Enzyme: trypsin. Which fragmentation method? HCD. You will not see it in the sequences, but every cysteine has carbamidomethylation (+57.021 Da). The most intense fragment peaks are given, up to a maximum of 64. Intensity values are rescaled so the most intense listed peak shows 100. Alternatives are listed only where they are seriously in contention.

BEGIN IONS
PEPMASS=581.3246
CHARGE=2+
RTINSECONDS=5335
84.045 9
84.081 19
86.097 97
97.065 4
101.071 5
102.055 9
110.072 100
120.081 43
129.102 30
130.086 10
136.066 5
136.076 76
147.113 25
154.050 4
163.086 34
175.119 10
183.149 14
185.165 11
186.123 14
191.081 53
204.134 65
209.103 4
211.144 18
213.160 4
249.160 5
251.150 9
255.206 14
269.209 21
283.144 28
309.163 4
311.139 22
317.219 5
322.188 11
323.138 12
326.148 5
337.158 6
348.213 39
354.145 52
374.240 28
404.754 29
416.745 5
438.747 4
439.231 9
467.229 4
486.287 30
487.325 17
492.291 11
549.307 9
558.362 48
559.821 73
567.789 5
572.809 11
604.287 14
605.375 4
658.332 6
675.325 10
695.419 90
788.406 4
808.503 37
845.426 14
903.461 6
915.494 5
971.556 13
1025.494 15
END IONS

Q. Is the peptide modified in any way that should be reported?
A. Yes, as follows: carbamylation on the N-terminus.

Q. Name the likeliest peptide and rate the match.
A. [Carbamyl]-FYIHAIGIGK
P(correct): 0.99

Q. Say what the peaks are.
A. imm K-NH3 at 84.081 | imm L/I at 86.097 | imm H at 110.072 | imm F at 120.081 | y1-H2O at 129.102 | y1-NH3 at 130.086 | imm Y at 136.076 | y1 at 147.113 | a1 at 163.086 | y2-H2O at 186.123 | b1 at 191.081 | y2 at 204.134 | int. HA at 209.103 | int. IH at 251.150 | y3 at 317.219 | int. IHA at 322.188 | a2 at 326.148 | y7^2+ at 348.213 | b2 at 354.145 | y4 at 374.240 | y8^2+ at 404.754 | a3 at 439.231 | b3 at 467.229 | y9^2+ at 486.287 | y5 at 487.325 | y6 at 558.362 | p-NH3^2+ at 572.809 | b4 at 604.287 | b5 at 675.325 | y7 at 695.419 | b6 at 788.406 | y8 at 808.503 | b7 at 845.426

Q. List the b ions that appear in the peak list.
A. b1, b2, b3, b4, b5, b6 and b7.

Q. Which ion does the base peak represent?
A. m/z 110.072 is assigned as imm H, that is, the immonium ion of histidine.

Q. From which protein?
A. Serine protease FAM111A (FAM111A, Q96PZ2), residues 184 to 193.

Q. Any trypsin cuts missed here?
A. None were missed.